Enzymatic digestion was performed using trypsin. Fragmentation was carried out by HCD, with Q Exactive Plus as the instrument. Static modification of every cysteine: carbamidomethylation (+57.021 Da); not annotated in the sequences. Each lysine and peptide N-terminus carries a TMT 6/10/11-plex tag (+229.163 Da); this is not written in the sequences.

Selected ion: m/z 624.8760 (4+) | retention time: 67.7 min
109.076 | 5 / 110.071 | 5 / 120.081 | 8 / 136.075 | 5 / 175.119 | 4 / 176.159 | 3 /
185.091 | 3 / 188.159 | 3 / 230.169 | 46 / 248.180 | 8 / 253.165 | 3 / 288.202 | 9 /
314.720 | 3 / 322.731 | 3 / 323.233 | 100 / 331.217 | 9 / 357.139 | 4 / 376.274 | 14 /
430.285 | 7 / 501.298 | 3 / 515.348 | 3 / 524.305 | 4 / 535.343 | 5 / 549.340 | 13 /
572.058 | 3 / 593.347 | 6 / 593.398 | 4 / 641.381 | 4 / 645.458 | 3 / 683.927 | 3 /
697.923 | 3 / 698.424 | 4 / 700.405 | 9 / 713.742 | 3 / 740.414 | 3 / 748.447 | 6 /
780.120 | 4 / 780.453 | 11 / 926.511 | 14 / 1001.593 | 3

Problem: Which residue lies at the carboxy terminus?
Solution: Lysine, K.

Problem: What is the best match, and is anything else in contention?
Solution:
1. TVYFKPSLTPSGDLRK: 99%

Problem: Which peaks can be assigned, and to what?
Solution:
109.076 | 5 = unassigned / 110.071 | 5 = unassigned / 120.081 | 8 = imm. F / 136.075 | 5 = imm. Y / 175.119 | 4 = unassigned / 176.159 | 3 = unassigned /
185.091 | 3 = PS internal / 188.159 | 3 = unassigned / 230.169 | 46 = whole tag / 248.180 | 8 = unassigned / 253.165 | 3 = unassigned / 288.202 | 9 = unassigned /
314.720 | 3 = y3-NH3++ / 322.731 | 3 = unassigned / 323.233 | 100 = y3++ / 331.217 | 9 = b1 / 357.139 | 4 = PSGD internal / 376.274 | 14 = y1 /
430.285 | 7 = b2 / 501.298 | 3 = y7++ / 515.348 | 3 = y2-NH3 / 524.305 | 4 = unassigned / 535.343 | 5 = unassigned / 549.340 | 13 = b5++ /
572.058 | 3 = unassigned / 593.347 | 6 = b3 / 593.398 | 4 = unassigned / 641.381 | 4 = b7++ / 645.458 | 3 = y3 / 683.927 | 3 = unassigned /
697.923 | 3 = b8++ / 698.424 | 4 = b8++ isotope / 700.405 | 9 = y11++ / 713.742 | 3 = unassigned / 740.414 | 3 = b4 / 748.447 | 6 = b9++ /
780.120 | 4 = unassigned / 780.453 | 11 = unassigned / 926.511 | 14 = b13++ / 1001.593 | 3 = y7

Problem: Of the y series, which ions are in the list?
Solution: y1, y3, y7 and y11.